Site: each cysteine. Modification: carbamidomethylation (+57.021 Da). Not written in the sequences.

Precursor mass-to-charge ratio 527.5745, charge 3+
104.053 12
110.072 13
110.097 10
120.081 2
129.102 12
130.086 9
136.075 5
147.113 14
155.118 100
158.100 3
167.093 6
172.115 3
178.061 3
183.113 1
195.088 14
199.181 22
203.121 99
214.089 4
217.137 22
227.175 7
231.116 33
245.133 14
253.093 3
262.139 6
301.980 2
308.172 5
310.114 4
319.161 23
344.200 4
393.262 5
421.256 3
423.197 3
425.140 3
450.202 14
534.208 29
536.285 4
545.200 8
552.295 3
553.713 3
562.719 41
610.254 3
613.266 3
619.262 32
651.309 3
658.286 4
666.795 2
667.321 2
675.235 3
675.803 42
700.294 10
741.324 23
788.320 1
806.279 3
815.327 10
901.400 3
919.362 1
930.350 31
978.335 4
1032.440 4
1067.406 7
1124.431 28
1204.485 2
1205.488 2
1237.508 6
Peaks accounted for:
  104.053 M immonium
  110.072 H immonium
  129.102 y1-H2O+
  130.086 y1-NH3+
  136.075 Y immonium
  147.113 y1+
  167.093 GH-CO internal
  195.088 GH internal
  199.181 LL-CO internal
  203.121 a2+
  217.137 ML-CO internal
  227.175 LL internal
  231.116 b2+
  245.133 ML internal
  253.093 HD internal
  262.139 y2+
  308.172 LGH internal
  310.114 GHD internal
  319.161 y3+
  344.200 b3+
  421.256 LLGH internal
  423.197 LGHD internal
  425.140 GHDD internal
  450.202 y4+
  534.208 y9++
  553.713 y10-H2O++
  562.719 y10++
  610.254 y11-H2O++
  613.266 y5+
  619.262 y11++
  666.795 y12-H2O++
  675.803 y12++
  700.294 y6+
  741.324 y13++
  815.327 y7+
  930.350 y8+
  1067.406 y9+
  1124.431 y10+
  1237.508 y11+
ID: VMLLGHDDSYMGDK
P(correct): 99%
Calculated monoisotopic mass: 1579.7011 Da | Precursor mass error: +0.4 ppm | Bond coverage: 13 of 13 | Precursor neutral mass: 1579.702 Da

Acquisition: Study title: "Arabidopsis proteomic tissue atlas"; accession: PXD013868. Organism: Arabidopsis thaliana. For digestion, trypsin was used. Mass spectrometer: Q Exactive HF. Fragmentation method: HCD.